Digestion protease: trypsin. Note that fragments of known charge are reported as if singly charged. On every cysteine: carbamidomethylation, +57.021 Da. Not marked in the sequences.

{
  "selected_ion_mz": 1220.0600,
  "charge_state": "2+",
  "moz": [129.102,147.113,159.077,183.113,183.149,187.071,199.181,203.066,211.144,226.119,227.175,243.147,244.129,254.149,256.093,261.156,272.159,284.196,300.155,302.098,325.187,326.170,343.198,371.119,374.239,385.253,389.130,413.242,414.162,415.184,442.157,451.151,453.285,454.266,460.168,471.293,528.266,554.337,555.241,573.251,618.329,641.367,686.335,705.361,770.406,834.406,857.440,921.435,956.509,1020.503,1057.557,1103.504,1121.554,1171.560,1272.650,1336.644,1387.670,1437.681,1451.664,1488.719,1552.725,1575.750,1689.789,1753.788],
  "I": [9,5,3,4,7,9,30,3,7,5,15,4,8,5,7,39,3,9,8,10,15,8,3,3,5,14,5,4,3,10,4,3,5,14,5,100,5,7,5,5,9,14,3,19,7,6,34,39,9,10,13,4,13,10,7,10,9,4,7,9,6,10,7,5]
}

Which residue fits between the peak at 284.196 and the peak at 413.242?
Difference 129.046, in line with glutamate (E) (residue mass 129.043).

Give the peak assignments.
- y1 +K, 147.113
- y2 +N, 261.156
- y3 +L, 374.239
- y4 +P, 471.293
- y5 +M(ox), 618.329
- y6 +S, 705.361
- y7 +E, 834.406
- y8 +S, 921.435
- y9 +V, 1020.503
- y10 +T, 1121.554
- y12 +SQ, 1336.644
- y13 +D, 1451.664
- y14 +T, 1552.725
- y16 +NS, 1753.788
- b2 +LL, 227.175
- b3 +G, 284.196
- b4 +E, 413.242
- b5 +D, 528.266
- b7 +SA, 686.335
- y1-H2O, 129.102
- y2-H2O, 243.147
- y2-NH3, 244.129
- y4-H2O, 453.285
- y4-NH3, 454.266
- y6-CH4SO, 641.367
- y7-CH4SO, 770.406
- y8-CH4SO, 857.440
- y9-CH4SO, 956.509
- y10-CH4SO, 1057.557
- y12-CH4SO, 1272.650
- y13-CH4SO, 1387.670
- y14-CH4SO, 1488.719
- y15-CH4SO, 1575.750
- y16-CH4SO, 1689.789
- a2, 199.181
- internal SA, 159.077
- internal PL-CO, 183.149
- internal GE, 187.071
- internal DS, 203.066
- internal PL, 211.144
- internal LGE, 300.155
- internal GED, 302.098
- internal PLN, 325.187
- internal GEDS, 389.130
- internal LGED, 415.184
- internal SESM(ox), 451.151

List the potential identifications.
LLGEDSANSTDSQTVSESM(ox)PLNK [99%]

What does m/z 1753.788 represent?
m/z 1753.788: y16, the last 16 residues (NSTDSQTVSESMPLNK), charge 1+.

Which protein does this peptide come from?
SFRICE_012202 (SFRICE_012202, A0A2H1VDD1, Spodoptera frugiperda), residues 1011 to 1033 (not unique: other genes encoding it, 2).

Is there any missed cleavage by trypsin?
Zero.

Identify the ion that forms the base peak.
m/z 471.293 is due to y4, that is, the last 4 residues (PLNK), charge 1+.